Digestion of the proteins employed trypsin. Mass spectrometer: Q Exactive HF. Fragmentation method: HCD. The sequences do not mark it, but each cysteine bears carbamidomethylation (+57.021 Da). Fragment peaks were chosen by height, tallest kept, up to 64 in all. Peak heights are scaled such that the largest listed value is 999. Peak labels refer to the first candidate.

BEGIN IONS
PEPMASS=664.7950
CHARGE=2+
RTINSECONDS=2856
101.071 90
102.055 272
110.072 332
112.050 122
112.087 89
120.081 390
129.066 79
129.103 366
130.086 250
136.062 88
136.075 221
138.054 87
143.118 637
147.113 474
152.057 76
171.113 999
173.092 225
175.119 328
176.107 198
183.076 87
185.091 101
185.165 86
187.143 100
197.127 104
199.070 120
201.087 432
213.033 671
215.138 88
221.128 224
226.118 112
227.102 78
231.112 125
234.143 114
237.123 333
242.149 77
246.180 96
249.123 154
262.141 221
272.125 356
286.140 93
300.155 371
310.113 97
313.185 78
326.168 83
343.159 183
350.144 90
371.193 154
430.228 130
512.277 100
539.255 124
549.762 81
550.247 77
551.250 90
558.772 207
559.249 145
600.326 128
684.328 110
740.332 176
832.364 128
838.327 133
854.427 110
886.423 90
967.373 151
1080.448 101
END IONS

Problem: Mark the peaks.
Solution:
ion	m/z
imm(Q)	101.071
imm(E)	102.055
imm(F)	120.081
y1-H2O	129.103
y1-NH3	130.086
y1	147.113
a2	221.128
b2-H2O	231.112
b2	249.123
y2	262.141
y7	838.327
y8	967.373
y9	1080.448

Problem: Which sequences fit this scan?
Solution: FTLENQCSSDK (confidence 0.99)

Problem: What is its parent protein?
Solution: EGF-like domain-containing protein (kola-5, Q9XUF9, Caenorhabditis elegans), residues 955 to 965.